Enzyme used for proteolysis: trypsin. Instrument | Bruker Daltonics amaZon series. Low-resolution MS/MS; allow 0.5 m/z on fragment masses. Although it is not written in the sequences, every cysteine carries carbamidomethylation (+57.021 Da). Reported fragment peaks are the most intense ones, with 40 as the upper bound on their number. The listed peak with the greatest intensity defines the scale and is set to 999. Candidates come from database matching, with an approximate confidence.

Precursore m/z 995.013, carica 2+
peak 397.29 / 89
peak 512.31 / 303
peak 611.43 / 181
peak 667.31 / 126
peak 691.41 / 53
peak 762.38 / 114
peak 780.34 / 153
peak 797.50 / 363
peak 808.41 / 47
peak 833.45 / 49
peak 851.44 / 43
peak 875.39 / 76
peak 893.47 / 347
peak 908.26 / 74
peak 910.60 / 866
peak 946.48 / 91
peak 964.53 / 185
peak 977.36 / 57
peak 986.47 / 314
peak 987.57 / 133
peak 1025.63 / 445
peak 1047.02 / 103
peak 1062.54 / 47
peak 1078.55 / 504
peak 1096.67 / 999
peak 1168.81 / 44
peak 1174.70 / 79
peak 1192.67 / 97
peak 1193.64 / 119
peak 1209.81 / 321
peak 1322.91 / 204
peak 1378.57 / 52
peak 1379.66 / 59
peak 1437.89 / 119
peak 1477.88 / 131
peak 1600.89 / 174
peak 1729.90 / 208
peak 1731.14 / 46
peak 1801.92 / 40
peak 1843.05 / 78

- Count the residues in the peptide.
  It contains 17 residues.

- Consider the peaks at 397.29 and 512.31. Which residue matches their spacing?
  The separation is 115.02, consistent with aspartate (D) at residue mass 115.03.

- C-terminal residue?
  Lysine [K].

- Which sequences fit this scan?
  GMAEYDLIADIWVDHLK
Chance of being right: 0.99
Not ruled out: -

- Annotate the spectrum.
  {"y3": 397.29, "y4": 512.31, "y5": 611.43, "b6": 667.31, "b7-18": 762.38, "b7": 780.34, "y6": 797.50, "b8-18": 875.39, "b8": 893.47, "y7": 910.60, "b9-18": 946.48, "b9": 964.53, "precursor-18^2+": 986.47, "y8": 1025.63, "b10-17": 1062.54, "y9": 1096.67, "b11-18": 1174.70, "b11": 1192.67, "y10": 1209.81, "y11": 1322.91, "b12": 1378.57, "y12": 1437.89, "b13": 1477.88, "y13": 1600.89, "b15 or y14": 1729.90, "b16": 1843.05}

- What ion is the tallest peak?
  Assignment for m/z 1096.67: y9, i.e. the last 9 residues (ADIWVDHLK), charge 1+.

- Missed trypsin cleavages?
  None.